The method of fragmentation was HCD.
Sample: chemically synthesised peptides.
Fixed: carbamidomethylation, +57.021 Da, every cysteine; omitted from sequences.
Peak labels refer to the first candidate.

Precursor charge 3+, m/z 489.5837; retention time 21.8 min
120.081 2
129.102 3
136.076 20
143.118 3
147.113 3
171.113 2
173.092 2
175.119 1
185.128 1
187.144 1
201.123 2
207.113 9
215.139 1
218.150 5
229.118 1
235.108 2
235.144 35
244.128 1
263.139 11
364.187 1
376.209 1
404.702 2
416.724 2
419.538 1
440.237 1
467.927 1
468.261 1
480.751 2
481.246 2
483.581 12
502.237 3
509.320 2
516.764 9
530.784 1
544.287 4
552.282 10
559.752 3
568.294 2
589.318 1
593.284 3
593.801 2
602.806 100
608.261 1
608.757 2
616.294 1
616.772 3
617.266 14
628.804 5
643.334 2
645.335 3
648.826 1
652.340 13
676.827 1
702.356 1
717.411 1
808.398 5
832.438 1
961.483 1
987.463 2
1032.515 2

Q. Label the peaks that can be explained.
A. y1 +K (147.113) | y2 +A (218.150) | y5 +ELE (589.318) | y6 +K (717.411) | y7 +D (832.438) | y7²⁺ (416.724) | y8 +E (961.483) | y8²⁺ (481.246) | y9 +A (1032.515) | y9²⁺ (516.764) | y10²⁺ +A (552.282) | y11²⁺ +T (602.806) | y12²⁺ +V (652.340) | b2 +YV (263.139) | b3 +T (364.187) | y1-H2O (129.102) | y2-NH3 (201.123) | y11-H2O²⁺ (593.801) | y12-H2O²⁺ (643.334) | b11-H2O²⁺ (616.294) | a2 (235.144) | precursor-H2O³⁺ (483.581) | internal-TA (173.092) | internal-DK (244.128) | imm. Y (136.076)

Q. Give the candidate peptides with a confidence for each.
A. YVTAAEDKELEAK
Probability correct: 99%
Close rivals: none close

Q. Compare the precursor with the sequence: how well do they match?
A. m/z (calc) = 489.5840; error = -0.5 ppm.